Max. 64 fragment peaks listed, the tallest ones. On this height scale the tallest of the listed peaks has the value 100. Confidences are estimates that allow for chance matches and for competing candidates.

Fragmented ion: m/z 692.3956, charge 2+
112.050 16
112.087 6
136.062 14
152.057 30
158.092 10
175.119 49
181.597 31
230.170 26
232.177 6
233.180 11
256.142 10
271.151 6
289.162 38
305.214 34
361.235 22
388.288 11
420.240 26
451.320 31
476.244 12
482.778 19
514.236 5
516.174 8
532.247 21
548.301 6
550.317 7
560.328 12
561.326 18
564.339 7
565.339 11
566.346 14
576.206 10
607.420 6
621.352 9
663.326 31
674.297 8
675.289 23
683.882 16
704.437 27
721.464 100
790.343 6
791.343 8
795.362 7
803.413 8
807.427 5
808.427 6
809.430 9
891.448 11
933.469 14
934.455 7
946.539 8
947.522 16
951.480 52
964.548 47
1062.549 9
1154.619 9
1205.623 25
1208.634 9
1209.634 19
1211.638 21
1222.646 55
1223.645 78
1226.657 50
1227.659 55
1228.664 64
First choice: [TMTpro]-DQDGGRK[TMTpro]
Reliability: 0.98
Mods: a TMTpro tag on the N-terminus and a TMTpro tag on K7
Precursor error: +0.2 ppm
Intensity explained: 31%
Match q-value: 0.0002
Protein: Small ribosomal subunit protein eS19 (Rps19, Q9CZX8)
Neutral mass: 1382.777 Da
Peak identities:
mz,ion
721.464,y4
964.548,y6
305.214,cleaved tag
663.326,b3
451.320,y1
704.437,y4-NH3
420.240,b1
361.235,y4^2
482.778,y6^2
947.522,y6-NH3
683.882,precursor-NH3^2
933.469,b6
946.539,y6-H2O
548.301,b2
607.420,y2
112.087,immonium R-NH3
271.151,GGR internal

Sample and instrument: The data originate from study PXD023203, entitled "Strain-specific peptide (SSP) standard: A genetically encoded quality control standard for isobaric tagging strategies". The sample comes from Mus musculus. A TMTpro 16-plex reference sample built from liver proteomes of eight genetically divergent mouse strains serves as a standard to measure reporter-ion interference, using peptides carrying strain-specific missense variants. The same mixed standard was injected in triplicate with three acquisition methods (high-resolution MS2, SPS-MS3, real-time-search MS3), each with and without FAIMS ion mobility. Experimental condition: material: liver; mixed channels: liver from 8 mouse strains (129S1/SvImJ, A/J, C57BL/6J, CAST/EiJ, NOD/ShiLtJ, NZO/HlLtJ, PWK/PhJ, WSB/EiJ). The digestion used trypsin. Mass spectrometer: Orbitrap Eclipse. Fragmentation method: HCD.